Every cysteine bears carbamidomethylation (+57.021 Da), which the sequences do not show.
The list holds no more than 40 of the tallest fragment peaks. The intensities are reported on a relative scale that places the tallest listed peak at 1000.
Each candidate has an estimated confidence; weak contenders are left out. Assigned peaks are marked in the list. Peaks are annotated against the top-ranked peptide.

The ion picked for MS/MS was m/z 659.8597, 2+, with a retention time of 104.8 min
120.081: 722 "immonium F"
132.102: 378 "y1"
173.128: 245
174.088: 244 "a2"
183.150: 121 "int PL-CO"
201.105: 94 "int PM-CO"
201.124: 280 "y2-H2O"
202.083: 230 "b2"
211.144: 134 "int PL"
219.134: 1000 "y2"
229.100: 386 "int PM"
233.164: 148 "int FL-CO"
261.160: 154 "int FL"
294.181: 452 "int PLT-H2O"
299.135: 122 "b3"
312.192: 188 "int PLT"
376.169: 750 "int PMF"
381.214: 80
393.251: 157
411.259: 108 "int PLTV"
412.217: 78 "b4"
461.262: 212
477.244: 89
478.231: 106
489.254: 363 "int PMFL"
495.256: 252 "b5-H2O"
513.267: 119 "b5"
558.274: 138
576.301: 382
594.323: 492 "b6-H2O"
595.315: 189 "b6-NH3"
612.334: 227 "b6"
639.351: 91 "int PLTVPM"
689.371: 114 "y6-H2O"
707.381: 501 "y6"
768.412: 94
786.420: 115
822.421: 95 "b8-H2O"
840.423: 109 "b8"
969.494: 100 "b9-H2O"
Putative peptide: NSPLTVPMFLSL
How sure: very high
Modified residues: none
Theoretical neutral mass: 1317.7003 Da
Precursor mass error: +3.5 ppm
Source protein: Myb-binding protein 1A (MYBBP1A, Q9BQG0)
Peptide ends: one end was not made by the enzyme

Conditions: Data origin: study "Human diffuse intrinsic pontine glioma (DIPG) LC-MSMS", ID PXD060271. Taxonomy: Homo sapiens. Sample conditions: material: cells; extract: anti-Flag immunoprecipitation. Protein cleavage by trypsin. The fragmentation method was HCD, and the measurements were made on Q Exactive HF.